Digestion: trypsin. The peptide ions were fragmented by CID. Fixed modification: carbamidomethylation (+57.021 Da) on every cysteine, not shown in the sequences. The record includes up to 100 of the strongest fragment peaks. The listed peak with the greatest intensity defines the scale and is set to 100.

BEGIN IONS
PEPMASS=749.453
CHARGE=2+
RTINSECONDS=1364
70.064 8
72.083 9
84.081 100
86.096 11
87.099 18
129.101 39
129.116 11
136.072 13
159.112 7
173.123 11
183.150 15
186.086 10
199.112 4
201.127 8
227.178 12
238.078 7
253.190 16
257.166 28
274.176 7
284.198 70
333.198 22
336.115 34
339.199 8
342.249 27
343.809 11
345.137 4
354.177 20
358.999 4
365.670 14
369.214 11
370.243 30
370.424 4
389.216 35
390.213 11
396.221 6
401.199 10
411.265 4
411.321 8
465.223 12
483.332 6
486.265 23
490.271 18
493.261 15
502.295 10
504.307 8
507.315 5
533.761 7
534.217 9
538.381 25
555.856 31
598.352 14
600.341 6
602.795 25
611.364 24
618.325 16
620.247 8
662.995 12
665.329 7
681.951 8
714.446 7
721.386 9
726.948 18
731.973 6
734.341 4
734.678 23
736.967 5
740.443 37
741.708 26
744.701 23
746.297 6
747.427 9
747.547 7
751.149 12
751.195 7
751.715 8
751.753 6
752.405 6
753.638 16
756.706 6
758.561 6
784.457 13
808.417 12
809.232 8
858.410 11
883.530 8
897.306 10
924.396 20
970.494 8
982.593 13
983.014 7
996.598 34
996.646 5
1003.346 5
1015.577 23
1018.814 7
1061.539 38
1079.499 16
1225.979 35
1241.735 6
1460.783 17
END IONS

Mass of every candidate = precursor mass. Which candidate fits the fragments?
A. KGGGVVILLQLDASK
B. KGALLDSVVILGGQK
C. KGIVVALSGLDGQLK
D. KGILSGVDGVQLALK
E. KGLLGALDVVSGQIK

It's B: KGALLDSVVILGGQK. b and y ions matched: 0 for A, 11 for B, 0 for C, 0 for D and 0 for E.

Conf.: almost certain, 99%
Annotated peaks:
72.083 V immonium
84.081 K-NH3 immonium
86.096 L/I immonium
129.101 y1-H2O+
342.249 a4+
370.243 b4+
389.216 y4+
483.332 b5+
502.295 y5+
598.352 b6+
714.446 y7+
740.443 precursor-H2O++
784.457 b8+
883.530 b9+
996.598 b10+
1015.577 y10+
1241.735 y12+